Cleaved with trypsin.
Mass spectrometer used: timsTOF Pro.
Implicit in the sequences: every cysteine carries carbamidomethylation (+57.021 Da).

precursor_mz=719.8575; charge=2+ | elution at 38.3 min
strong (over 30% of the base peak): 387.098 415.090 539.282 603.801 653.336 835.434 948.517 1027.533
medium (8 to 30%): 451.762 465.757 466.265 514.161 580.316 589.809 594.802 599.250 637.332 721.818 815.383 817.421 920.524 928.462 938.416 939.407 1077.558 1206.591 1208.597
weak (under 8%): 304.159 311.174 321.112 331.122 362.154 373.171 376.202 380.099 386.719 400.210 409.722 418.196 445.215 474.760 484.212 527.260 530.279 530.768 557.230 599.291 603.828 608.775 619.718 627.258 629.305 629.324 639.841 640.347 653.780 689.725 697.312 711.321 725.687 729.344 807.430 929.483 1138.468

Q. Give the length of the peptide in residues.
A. 14 residues.

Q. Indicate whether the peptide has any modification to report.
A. No.

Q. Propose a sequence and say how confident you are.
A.
#1 PGRPATGPTIEEVD: firm, 99%

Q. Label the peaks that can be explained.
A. b3+ at 311.174, y3+ at 362.154, b10-H2O++ at 465.757, b10++ at 474.760, b11-H2O++ at 530.279, b11-NH3++ at 530.768, b11++ at 539.282, b6+ at 580.316, b12-H2O++ at 594.802, b12++ at 603.801, b7+ at 637.332, b13++ at 653.336, b9-H2O+ at 817.421, b9+ at 835.434, a10+ at 920.524, b10+ at 948.517, b11+ at 1077.558, b12+ at 1206.591

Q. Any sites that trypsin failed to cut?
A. No missed cleavages.

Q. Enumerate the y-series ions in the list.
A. y3.